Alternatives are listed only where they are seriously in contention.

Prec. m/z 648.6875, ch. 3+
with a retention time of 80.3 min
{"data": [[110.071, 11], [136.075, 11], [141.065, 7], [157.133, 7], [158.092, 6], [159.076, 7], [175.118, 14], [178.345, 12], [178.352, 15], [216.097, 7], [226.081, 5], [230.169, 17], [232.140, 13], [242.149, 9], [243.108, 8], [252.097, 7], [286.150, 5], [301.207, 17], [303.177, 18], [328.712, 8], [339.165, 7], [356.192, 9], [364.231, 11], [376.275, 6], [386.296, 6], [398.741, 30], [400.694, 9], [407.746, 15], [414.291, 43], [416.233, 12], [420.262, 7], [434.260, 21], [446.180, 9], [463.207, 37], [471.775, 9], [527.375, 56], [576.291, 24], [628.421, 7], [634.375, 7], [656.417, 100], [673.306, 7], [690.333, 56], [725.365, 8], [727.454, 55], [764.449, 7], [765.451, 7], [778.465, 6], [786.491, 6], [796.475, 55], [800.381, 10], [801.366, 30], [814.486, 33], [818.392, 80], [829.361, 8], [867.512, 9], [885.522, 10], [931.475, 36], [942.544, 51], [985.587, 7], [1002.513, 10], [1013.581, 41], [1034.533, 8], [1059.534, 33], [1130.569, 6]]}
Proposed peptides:
1. [TMT6plex]-AILEASAGAIQNLC[Carbamidomethyl]AGR, 99%
Modifications: a TMT 6/10/11-plex tag on the N-terminus and carbamidomethylation on C14 | Calculated monoisotopic mass: 1943.0461 Da | Precursor error: -2.8 ppm | Matched intensity: 78% | Backbone bonds with an ion: 16 of 16
Fragment matches: 141.065 -> int(AS-H2O), 158.092 -> y(1)-NH3, 159.076 -> int(AS), 175.118 -> y(1), 216.097 -> int(SAG), 230.169 -> cleaved tag, 232.140 -> y(2), 242.149 -> int(IQ), 243.108 -> int(QN), 286.150 -> y(3)-NH3, 301.207 -> b(1), 303.177 -> y(3), 356.192 -> int(IQN), 386.296 -> a(2), 414.291 -> b(2), 446.180 -> y(4)-NH3, 463.207 -> y(4), 527.375 -> b(3), 576.291 -> y(5), 628.421 -> a(4), 656.417 -> b(4), 673.306 -> y(6)-NH3, 690.333 -> y(6), 727.454 -> b(5), 786.491 -> a(6), 796.475 -> b(6)-H2O, 801.366 -> y(7)-NH3, 814.486 -> b(6), 818.392 -> y(7), 867.512 -> b(7)-H2O, 885.522 -> b(7), 931.475 -> y(8), 942.544 -> b(8), 985.587 -> a(9), 1002.513 -> y(9), 1013.581 -> b(9), 1059.534 -> y(10), 1130.569 -> y(11)

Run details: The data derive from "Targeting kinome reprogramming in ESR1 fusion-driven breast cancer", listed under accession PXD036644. Species listed for the study: Homo sapiens and Mus musculus. Cryo-pulverized tumors lysed in 8M urea, LysC/trypsin digested, TMT11 labelled, high-pH RP fractionated (96 to 25 fractions); Fe-NTA phosphopeptide enrichment; Easy-nLC 1200 with Orbitrap Fusion Lumos, HCD. The sample: material: patient-derived xenograft tumor; clinical group: ER-positive breast cancer; fraction: 05. The protease used was trypsin. Fragmentation method: HCD.